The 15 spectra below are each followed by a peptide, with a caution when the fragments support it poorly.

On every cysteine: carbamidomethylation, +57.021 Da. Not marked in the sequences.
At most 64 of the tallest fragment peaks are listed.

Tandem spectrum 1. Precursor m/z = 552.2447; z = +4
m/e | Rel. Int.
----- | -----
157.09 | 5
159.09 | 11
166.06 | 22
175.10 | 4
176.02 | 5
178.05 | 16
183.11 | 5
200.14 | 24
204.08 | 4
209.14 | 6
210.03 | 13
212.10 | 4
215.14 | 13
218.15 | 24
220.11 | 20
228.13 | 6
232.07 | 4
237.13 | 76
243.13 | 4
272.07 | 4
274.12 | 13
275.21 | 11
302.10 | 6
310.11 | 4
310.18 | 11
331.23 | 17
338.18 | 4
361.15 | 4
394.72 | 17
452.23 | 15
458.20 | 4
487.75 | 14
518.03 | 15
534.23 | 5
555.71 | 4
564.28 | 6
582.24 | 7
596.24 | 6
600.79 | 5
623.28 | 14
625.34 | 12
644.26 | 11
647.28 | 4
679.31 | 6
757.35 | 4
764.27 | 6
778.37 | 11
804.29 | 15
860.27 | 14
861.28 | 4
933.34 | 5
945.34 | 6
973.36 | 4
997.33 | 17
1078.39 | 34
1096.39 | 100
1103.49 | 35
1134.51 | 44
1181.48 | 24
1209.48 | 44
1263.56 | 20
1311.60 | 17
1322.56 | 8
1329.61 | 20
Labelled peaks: 1329.61 = y11, 1311.60 = y11-H2O, 274.12 = b2, 778.37 = y6, 275.21 = y2, 679.31 = y5, 764.27 = b6, 564.28 = y4, 361.15 = b3
Top hit: ICSCNEIEGDLHVDCEKK
Match confidence: probable, 90%
Calculated mass: 2204.9500 Da
Explained intensity: 10%
Backbone bonds with an ion: 8 of 17
From protein: SLIT and NTRK-like protein 1 (SLITRK1, Q96PX8)
Residues: 28-45
Species: Homo sapiens
Neutral mass: 2204.950 Da

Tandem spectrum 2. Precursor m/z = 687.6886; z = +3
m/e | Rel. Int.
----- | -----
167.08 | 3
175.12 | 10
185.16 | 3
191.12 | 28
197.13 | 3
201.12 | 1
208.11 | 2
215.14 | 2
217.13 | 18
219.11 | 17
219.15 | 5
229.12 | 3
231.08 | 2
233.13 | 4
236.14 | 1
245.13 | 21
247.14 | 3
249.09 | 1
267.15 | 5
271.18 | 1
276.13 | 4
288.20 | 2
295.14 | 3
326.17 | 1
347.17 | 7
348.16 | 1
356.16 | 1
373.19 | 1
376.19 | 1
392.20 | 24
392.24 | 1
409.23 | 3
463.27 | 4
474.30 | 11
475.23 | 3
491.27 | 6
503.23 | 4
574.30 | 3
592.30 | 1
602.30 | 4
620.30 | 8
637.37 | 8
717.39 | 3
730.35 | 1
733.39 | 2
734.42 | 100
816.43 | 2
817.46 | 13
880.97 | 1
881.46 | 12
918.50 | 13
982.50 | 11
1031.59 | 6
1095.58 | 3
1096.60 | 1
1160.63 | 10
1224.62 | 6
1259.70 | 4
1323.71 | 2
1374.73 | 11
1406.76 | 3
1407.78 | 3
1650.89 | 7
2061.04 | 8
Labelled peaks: 734.42 = y6, 191.12 = a2, 392.20 = int PFF, 245.13 = int PF, 217.13 = int PF-CO, 219.11 = b2, 918.50 = y8-CH4SO, 817.46 = y7-CH4SO, 881.46 = y7, 982.50 = y8, 474.30 = y4, 175.12 = y1, 1160.63 = y10-CH4SO, 620.30 = int PFFVE, 2061.04 = precursor, 637.37 = y5, 347.17 = b3, 1650.89 = y14-CH4SO, 1031.59 = y9-CH4SO, 491.27 = int PFFV, 1224.62 = y10, 219.15 = int FV-CO, 267.15 = int FF-CO, 1259.70 = y11-CH4SO, 276.13 = int FQ, 229.12 = int VE, 1095.58 = y9, 1406.76 = y12-CH4SO, 247.14 = int FV, 295.14 = int FF, 197.13 = int LT-H2O, 717.39 = y6-NH3, 1323.71 = y11, 215.14 = int LT, 288.20 = y2, 231.08 = int TM(+15.99)-H2O, 733.39 = int PFFVEL, 348.16 = int PYS, 271.18 = y2-NH3, 376.19 = int FVE, 201.12 = int VE-CO, 249.09 = int TM(+15.99), 373.19 = int FQP
Top hit: AFQPFFVELTM(+15.99)PYSVIR
Match confidence: secure, 99%
Calculated mass: 2060.0441 Da
Explained intensity: 87%
Backbone bonds with an ion: 12 of 16
Neutral mass: 2060.044 Da

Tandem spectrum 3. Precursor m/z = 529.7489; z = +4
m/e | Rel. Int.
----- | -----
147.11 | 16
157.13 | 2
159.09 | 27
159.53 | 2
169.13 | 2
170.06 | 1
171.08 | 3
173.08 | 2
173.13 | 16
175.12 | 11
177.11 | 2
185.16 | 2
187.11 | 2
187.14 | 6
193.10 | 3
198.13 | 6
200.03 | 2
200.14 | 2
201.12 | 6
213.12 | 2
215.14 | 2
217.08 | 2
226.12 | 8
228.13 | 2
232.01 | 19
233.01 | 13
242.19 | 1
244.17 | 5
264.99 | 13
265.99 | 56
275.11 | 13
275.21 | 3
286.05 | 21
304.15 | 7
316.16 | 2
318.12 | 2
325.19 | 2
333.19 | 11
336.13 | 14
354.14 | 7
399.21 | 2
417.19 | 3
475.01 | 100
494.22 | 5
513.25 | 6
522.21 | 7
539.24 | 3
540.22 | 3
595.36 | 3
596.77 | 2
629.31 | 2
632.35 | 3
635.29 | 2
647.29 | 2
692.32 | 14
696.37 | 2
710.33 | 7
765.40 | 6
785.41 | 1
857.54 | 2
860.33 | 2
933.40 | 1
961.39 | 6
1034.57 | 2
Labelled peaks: 159.09 = Imm-W, 147.11 = y1, 692.32 = b6-H2O, 336.13 = b3-H2O, 333.19 = y2, 354.14 = b3, 710.33 = b6, 522.21 = b4-H2O, 539.24 = y8²⁺, 540.22 = b4, 635.29 = b5-H2O, 596.77 = y9²⁺, 647.29 = y10²⁺, 217.08 = b2, 316.16 = y2-NH3
Top hit: ESHWIGLTDSERENEWK
Match confidence: secure, 99%
Calculated mass: 2114.9657 Da
Explained intensity: 23%
Backbone bonds with an ion: 9 of 16
From protein: Collectin-12 (COLEC12, Q5KU26)
Residues: 662-678
Species: Homo sapiens
Neutral mass: 2114.966 Da

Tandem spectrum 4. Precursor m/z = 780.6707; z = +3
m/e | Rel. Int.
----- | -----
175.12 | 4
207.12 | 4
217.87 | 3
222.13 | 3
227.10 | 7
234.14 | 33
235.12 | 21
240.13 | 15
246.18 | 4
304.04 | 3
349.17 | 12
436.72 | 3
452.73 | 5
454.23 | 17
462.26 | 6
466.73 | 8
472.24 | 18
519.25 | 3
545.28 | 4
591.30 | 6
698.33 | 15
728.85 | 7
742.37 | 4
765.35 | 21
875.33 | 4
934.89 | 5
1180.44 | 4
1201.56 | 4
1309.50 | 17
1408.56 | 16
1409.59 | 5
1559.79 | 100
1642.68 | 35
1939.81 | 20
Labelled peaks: 1642.68 = y14, 234.14 = y2, 235.12 = int PH, 1939.81 = y17, 472.24 = b4, 454.23 = b4-H2O, 1309.50 = y11, 1408.56 = y12, 698.33 = b6, 349.17 = y3, 466.73 = b8²⁺, 227.10 = int PE, 591.30 = y5, 462.26 = y4, 934.89 = y16²⁺, 1180.44 = y10, 207.12 = int PH-CO
Top hit: (+42.01)-TEKAPEPHVEEDDDDELDSK
Match confidence: secure, 99%
Calculated mass: 2338.9925 Da
Explained intensity: 56%
Backbone bonds with an ion: 10 of 19
From protein: Rho GDP-dissociation inhibitor 2 (ARHGDIB, P52566)
Residues: 2-21
Species: Homo sapiens
Neutral mass: 2338.990 Da

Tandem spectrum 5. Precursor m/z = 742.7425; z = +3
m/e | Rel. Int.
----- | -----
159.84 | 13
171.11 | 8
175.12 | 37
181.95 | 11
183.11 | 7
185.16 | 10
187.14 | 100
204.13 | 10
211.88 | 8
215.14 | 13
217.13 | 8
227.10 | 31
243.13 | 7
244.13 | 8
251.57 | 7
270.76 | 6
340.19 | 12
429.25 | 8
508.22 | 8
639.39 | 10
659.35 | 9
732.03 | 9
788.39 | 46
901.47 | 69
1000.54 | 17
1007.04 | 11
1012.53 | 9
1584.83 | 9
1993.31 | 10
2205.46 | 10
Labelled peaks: 187.14 = a2, 901.47 = y7, 788.39 = y6, 175.12 = y1, 227.10 = int PE, 1000.54 = y8, 215.14 = b2, 340.19 = int PEL, 659.35 = y5, 429.25 = int KDGK, 244.13 = int KD, 243.13 = int EL
Top hit: TLKDGKPFPELVLEQQLDR
Match confidence: probable, 90%
Calculated mass: 2225.2056 Da
Explained intensity: 68%
Backbone bonds with an ion: 6 of 18
From protein: Protocadherin gamma-C5 (PCDHGC5, Q9Y5F6)
Residues: 184-202
Species: Homo sapiens
Neutral mass: 2225.206 Da

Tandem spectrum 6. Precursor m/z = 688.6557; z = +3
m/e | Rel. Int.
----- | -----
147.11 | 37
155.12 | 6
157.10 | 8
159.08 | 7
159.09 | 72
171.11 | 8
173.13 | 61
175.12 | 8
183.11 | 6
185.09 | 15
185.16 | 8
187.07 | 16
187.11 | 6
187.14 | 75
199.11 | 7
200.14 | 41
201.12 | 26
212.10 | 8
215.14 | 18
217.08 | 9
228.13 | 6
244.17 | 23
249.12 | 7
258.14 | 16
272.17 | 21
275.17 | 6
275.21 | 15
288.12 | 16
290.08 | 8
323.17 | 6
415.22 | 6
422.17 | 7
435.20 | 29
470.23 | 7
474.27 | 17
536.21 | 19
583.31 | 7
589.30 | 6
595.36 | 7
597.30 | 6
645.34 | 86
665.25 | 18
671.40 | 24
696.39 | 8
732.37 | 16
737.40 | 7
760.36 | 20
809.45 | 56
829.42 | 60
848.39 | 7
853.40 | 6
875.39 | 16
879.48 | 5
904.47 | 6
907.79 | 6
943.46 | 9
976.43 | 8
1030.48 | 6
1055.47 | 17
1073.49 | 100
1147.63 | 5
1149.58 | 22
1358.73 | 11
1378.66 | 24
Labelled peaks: 645.34 = y5, 187.14 = a2, 159.09 = Imm-W, 829.42 = y7, 147.11 = y1, 435.20 = y3, 215.14 = b2, 732.37 = y6, 258.14 = y2-NH3, 943.46 = y8, 323.17 = y5²⁺, 415.22 = y7²⁺, 275.17 = y2, 1030.48 = y9
Top hit: TICESSGIWSNPSPICQK
Match confidence: secure, 99%
Calculated mass: 2062.9452 Da
Explained intensity: 36%
Backbone bonds with an ion: 9 of 17
From protein: L-selectin (SELL, P14151)
Residues: 301-318
Species: Homo sapiens
Neutral mass: 2062.945 Da

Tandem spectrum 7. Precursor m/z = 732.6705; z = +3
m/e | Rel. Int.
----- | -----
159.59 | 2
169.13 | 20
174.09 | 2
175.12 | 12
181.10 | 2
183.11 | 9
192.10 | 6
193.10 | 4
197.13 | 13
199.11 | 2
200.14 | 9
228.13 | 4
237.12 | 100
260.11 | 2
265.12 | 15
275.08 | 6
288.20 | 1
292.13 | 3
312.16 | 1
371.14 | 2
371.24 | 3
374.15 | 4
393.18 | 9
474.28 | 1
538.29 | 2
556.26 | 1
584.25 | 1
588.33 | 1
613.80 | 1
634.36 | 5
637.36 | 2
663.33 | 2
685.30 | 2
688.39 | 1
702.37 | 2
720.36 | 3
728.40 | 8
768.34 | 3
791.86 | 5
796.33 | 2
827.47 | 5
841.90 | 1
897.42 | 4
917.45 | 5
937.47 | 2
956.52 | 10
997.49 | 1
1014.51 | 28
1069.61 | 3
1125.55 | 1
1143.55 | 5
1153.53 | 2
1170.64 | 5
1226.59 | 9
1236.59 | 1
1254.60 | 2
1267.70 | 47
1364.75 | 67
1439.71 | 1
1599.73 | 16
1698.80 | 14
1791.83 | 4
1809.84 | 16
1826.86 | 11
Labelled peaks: 237.12 = a2, 265.12 = b2, 175.12 = y1, 393.18 = b3, 1153.53 = y9-NH3, 702.37 = y5, 288.20 = y2, 588.33 = y4, 474.28 = y3
Top hit: TYQVCQVM(+15.99)EPNQNNWLR
Match confidence: probable, 90%
Calculated mass: 2194.9888 Da
Explained intensity: 27%
Backbone bonds with an ion: 7 of 16
From protein: Ephrin type-A receptor 7 (EPHA7, Q15375)
Residues: 70-86
Species: Homo sapiens
Neutral mass: 2194.990 Da

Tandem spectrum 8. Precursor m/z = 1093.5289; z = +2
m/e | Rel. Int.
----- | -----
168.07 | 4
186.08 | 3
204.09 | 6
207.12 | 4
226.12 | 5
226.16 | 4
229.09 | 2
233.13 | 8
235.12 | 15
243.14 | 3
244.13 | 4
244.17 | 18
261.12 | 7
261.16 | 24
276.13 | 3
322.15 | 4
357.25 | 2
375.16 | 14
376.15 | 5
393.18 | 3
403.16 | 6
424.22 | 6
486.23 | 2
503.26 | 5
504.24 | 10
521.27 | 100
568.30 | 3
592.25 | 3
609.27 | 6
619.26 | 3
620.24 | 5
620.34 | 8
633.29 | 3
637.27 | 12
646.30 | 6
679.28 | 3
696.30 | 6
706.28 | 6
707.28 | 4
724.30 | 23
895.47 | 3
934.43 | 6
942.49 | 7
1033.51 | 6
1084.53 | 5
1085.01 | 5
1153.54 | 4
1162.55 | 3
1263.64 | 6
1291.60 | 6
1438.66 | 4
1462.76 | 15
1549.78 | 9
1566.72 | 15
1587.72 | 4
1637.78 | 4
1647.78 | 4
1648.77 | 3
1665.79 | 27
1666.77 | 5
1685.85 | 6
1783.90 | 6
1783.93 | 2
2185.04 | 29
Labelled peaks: 521.27 = y4, 1665.79 = b15, 261.16 = y2, 724.30 = b7, 1566.72 = b14, 1462.76 = y12, 235.12 = int PH, 375.16 = a4, 637.27 = b6, 504.24 = y4-NH3, 1549.78 = y13, 620.34 = y5, 233.13 = int PY-CO, 261.12 = int PY, 1783.90 = y15, 646.30 = b12²⁺, 1033.51 = b10, 609.27 = a6, 424.22 = y3, 696.30 = a7, 706.28 = b7-H2O, 403.16 = b4, 1291.60 = b12, 934.43 = b9, 620.24 = b6-NH3, 503.26 = y4-H2O, 1084.53 = precursor-H2O²⁺, 1085.01 = precursor-NH3²⁺, 1637.78 = a15, 322.15 = int PHS, 707.28 = b7-NH3, 244.13 = y2-NH3, 1438.66 = b13, 1153.54 = y9, 1647.78 = b15-H2O, 207.12 = int PH-CO, 1162.55 = b11, 895.47 = y7, 243.14 = y2-H2O, 568.30 = int PIVEE, 1648.77 = b15-NH3, 276.13 = int FQ, 619.26 = b6-H2O, 229.09 = int NN
Top hit: SSNNPHSPIVEEFQVPYNK
Match confidence: secure, 99%
Calculated mass: 2185.0440 Da
Explained intensity: 78%
Backbone bonds with an ion: 12 of 18
From protein: Complement C1s subcomponent (C1S, P09871)
Residues: 87-105
Species: Homo sapiens
Neutral mass: 2185.043 Da

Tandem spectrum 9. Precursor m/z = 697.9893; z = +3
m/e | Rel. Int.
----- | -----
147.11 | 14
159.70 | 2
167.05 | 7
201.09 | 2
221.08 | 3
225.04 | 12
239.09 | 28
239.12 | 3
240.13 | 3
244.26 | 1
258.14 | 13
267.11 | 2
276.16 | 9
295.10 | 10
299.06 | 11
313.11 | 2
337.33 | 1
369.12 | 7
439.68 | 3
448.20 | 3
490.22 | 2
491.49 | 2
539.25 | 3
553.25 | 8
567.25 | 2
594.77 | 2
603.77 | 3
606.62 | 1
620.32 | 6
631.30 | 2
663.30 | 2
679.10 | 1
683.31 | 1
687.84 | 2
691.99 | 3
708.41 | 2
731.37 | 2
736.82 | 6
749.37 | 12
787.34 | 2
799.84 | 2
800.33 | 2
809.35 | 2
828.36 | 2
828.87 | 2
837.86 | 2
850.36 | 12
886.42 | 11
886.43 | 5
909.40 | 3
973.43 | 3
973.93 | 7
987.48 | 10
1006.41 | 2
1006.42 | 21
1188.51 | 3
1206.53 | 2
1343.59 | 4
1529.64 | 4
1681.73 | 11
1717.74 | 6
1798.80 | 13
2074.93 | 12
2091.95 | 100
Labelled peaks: 2091.95 = precursor, 1006.42 = b8, 147.11 = y1, 258.14 = y2-H2O, 1798.80 = b16-H2O, 850.36 = b15-H2O²⁺, 749.37 = y7, 987.48 = y9, 276.16 = y2, 553.25 = b9²⁺, 973.93 = b17²⁺ M+1, 736.82 = b12²⁺, 620.32 = y6, 1717.74 = b15, 886.43 = y8, 1529.64 = b13, 1343.59 = b11, 973.43 = b17²⁺, 603.77 = b10²⁺, 691.99 = precursor-H2O³⁺, 439.68 = b7²⁺, 1188.51 = b10-H2O, 799.84 = b14-H2O²⁺, 663.30 = b11-H2O²⁺, 1206.53 = b10, 631.30 = b5, 800.33 = b14-NH3²⁺, 594.77 = b10-H2O²⁺
Top hit: SHRSYSCQVTHEGSTVEK
Match confidence: secure, 99%
Calculated mass: 2090.9440 Da
Explained intensity: 63%
Backbone bonds with an ion: 11 of 17
Neutral mass: 2090.946 Da

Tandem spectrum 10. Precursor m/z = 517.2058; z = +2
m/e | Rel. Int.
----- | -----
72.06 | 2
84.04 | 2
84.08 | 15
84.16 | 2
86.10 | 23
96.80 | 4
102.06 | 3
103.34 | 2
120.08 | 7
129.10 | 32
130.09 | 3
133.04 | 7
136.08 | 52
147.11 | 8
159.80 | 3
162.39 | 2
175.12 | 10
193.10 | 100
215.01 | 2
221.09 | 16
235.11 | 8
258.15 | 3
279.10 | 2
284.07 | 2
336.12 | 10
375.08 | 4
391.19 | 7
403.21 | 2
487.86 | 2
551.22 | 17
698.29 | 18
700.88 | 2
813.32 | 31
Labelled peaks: 193.10 = a2, 136.08 = Imm-Y, 813.32 = y6, 698.29 = y5, 551.22 = y4, 221.09 = b2, 175.12 = y1, 336.12 = b3, 391.19 = y3, 133.04 = Imm-C(cam), 120.08 = Imm-F, 102.06 = Imm-E, 279.10 = int YD, 84.04 = Imm-E-H2O
Top hit: GYDFCSER
Match confidence: secure, 99%
Calculated mass: 1032.3971 Da
Explained intensity: 70%
Backbone bonds with an ion: 5 of 7
From protein: Protein kinase C-binding protein NELL2 (NELL2, Q99435)
Residues: 397-404
Species: Homo sapiens
Neutral mass: 1032.397 Da

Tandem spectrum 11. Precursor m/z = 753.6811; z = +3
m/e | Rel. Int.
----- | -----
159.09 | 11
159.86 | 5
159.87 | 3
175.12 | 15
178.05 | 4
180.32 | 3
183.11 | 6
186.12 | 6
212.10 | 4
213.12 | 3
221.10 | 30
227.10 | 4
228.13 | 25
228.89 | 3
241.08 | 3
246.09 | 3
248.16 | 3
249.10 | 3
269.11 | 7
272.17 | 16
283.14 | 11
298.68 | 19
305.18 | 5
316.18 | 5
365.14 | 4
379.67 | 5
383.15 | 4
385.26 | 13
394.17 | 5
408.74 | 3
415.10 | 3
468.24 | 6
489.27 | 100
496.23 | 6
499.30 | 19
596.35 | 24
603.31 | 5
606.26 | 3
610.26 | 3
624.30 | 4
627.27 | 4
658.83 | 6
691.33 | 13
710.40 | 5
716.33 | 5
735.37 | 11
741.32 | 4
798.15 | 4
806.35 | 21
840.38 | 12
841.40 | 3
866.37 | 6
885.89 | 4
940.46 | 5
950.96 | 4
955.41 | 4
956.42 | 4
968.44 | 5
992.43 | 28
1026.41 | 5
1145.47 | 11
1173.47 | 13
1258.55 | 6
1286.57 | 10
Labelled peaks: 489.27 = y5, 992.43 = y9, 228.13 = b2, 806.35 = y8, 691.33 = y7, 840.38 = b7, 159.09 = Imm-W, 269.11 = int MH, 186.12 = int GK, 496.23 = b4, 305.18 = y3, 968.44 = b8, 627.27 = b5, 885.89 = b15²⁺, 383.15 = int NMH, 741.32 = b6, 246.09 = int NM, 248.16 = y2
Top hit: LNMHMNVQNGKWDSDPSGTK
Match confidence: secure, 99%
Calculated mass: 2258.0208 Da
Explained intensity: 44%
Backbone bonds with an ion: 12 of 19
From protein: Amyloid-beta precursor protein (APP, P05067)
Residues: 41-60
Species: Homo sapiens
Neutral mass: 2258.021 Da

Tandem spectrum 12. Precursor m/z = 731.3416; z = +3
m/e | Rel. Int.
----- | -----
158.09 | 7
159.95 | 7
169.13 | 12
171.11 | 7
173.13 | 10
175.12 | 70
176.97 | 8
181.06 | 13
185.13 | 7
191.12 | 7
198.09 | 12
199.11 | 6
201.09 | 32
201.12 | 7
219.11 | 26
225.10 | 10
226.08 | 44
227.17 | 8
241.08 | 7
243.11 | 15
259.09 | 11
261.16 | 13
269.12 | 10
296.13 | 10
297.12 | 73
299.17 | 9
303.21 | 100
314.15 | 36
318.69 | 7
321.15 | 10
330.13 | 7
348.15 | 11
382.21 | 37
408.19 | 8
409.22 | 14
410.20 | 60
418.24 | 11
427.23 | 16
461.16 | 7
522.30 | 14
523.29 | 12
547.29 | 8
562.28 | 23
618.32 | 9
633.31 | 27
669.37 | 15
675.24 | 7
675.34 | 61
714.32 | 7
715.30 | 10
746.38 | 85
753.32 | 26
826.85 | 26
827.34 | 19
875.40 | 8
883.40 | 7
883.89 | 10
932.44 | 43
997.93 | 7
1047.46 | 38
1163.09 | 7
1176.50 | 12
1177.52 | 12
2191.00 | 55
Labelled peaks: 303.21 = y2, 746.38 = y7, 297.12 = b3-NH3, 175.12 = y1, 675.34 = y6, 410.20 = b4-NH3, 226.08 = b2-NH3, 932.44 = y9, 1047.46 = y10, 314.15 = b3, 201.09 = int AE, 219.11 = int FA, 753.32 = y14²⁺, 826.85 = y15²⁺, 427.23 = b4, 243.11 = b2, 669.37 = b6-H2O, 522.30 = b5-H2O, 409.22 = b4-H2O, 261.16 = int LF, 523.29 = b5-NH3, 1176.50 = y11, 259.09 = int EE, 348.15 = int FAE, 418.24 = y3, 883.89 = y16²⁺ M+1, 225.10 = b2-H2O, 296.13 = b3-H2O, 299.17 = int NAL, 618.32 = y5, 227.17 = int LL, 547.29 = y4, 330.13 = int AEE, 191.12 = int FA-CO, 883.40 = y16²⁺, 241.08 = int EE-H2O, 158.09 = y1-NH3, 185.13 = int AL
Top hit: QNALLFAEEEDGEAGAEDKR
Match confidence: secure, 99%
Calculated mass: 2191.0029 Da
Explained intensity: 74%
Backbone bonds with an ion: 15 of 19
From protein: Neurosecretory protein VGF (VGF, O15240)
Residues: 400-419
Species: Homo sapiens
Neutral mass: 2191.003 Da

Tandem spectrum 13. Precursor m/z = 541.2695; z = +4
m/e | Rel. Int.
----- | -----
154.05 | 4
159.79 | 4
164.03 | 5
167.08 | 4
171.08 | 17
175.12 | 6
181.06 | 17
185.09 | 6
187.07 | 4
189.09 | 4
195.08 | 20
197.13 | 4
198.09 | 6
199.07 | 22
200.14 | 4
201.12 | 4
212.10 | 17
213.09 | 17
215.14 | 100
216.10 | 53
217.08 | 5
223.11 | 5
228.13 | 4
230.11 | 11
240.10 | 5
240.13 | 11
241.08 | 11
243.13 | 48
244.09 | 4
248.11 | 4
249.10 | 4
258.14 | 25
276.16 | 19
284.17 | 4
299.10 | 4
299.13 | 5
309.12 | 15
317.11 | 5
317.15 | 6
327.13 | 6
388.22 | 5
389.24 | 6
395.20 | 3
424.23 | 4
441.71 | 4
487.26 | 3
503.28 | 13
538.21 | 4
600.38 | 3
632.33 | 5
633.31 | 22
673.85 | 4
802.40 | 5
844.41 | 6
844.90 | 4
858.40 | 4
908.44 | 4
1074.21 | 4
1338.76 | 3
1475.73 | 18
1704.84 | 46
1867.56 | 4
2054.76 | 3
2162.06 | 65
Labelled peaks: 215.14 = a2, 2162.06 = precursor, 243.13 = b2, 1704.84 = y14, 258.14 = y2-H2O, 276.16 = y2, 1475.73 = y12, 503.28 = y4, 389.24 = y3, 844.41 = y14-NH3²⁺, 317.15 = int SQT, 632.33 = y5, 802.40 = y13²⁺, 299.13 = int SQT-H2O, 908.44 = y15-NH3²⁺, 424.23 = y7²⁺, 673.85 = y11²⁺, 487.26 = int RDSK
Top hit: IESQTQEEVRDSKENIEK
Match confidence: secure, 99%
Calculated mass: 2161.0499 Da
Explained intensity: 50%
Backbone bonds with an ion: 10 of 17
From protein: Secretogranin-2 (SCG2, P13521)
Residues: 257-274
Species: Homo sapiens
Neutral mass: 2161.049 Da

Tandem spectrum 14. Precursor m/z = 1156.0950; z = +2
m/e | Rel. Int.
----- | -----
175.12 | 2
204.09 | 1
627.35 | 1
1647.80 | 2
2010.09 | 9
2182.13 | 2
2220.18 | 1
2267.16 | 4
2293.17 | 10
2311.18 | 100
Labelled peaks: 2311.18 = precursor, 2010.09 = y18, 175.12 = y1, 2182.13 = y20, 627.35 = y5
Top hit: EGDTLVLTCAVTGNPRPNQIR
Match confidence: uncertain, 60%
Could also be: anything else, uncertain, 40%
Neutral mass: 2310.175 Da

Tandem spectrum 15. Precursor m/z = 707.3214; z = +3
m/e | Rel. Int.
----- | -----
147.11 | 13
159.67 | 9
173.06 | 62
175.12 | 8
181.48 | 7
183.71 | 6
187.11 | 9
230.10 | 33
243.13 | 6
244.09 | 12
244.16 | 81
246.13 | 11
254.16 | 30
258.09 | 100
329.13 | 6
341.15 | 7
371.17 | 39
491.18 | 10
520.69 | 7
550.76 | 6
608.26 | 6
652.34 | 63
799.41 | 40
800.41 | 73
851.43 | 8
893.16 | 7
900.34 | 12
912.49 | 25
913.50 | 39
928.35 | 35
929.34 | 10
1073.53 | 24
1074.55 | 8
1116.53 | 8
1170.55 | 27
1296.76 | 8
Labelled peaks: 244.16 = y2, 800.41 = y8, 1170.55 = y11-H2O, 1073.53 = y10, 147.11 = y1
Top hit: ETVPSMETGDLCADTAPTPK
Match confidence: uncertain, 60%
Could also be: anything else, uncertain, 40%
Neutral mass: 2118.942 Da

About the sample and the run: Origin (species): Homo sapiens. The digestion used trypsin. Data were collected on Q Exactive. Multiply charged fragments may be listed at their singly charged m/z, since the data were charge-deconvoluted.